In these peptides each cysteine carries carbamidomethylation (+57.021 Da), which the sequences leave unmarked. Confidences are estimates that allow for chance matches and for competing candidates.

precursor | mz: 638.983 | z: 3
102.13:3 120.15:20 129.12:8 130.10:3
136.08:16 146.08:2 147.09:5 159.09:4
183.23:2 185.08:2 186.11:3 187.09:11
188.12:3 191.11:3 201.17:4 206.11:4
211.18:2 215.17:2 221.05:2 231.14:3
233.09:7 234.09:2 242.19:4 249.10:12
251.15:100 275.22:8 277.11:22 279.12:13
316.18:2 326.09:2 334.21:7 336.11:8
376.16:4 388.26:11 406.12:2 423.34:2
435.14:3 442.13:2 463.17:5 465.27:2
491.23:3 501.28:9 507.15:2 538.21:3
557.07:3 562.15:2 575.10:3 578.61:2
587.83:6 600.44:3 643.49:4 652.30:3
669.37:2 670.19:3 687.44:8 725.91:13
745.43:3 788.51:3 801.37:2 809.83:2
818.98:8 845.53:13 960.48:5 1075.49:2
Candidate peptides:
  DYGEFEVDDGTSVLLKK (0.99)
Chemical formula: C85H131N19O31
Theoretical neutral mass: 1913.9258 Da
Share of listed intensity explained: 64%
Bonds covered: 15 of 16
Residues the ladder does not order: D1-Y2
Peaks accounted for: 120.15 = F immonium; 129.12 = y1-18; 136.08 = Y immonium; 147.09 = y1; 251.15 = a2 or y4^2+; 275.22 = y2; 279.12 = b2; 336.11 = b3; 388.26 = y3; 423.34 = y8^2+; 465.27 = b4; 501.28 = y4; 538.21 = y10^2+; 587.83 = y11^2+; 600.44 = y5; 652.30 = y12^2+; 687.44 = y6; 725.91 = y13^2+; 788.51 = y7; 818.98 = y15^2+; 845.53 = y8; 960.48 = y9; 1075.49 = y10

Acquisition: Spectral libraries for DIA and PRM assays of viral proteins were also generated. The proteins had been digested by trypsin. The measurements were made on Orbitrap Fusion Lumos. MS2 resolution: low (0.5 m/z tolerance).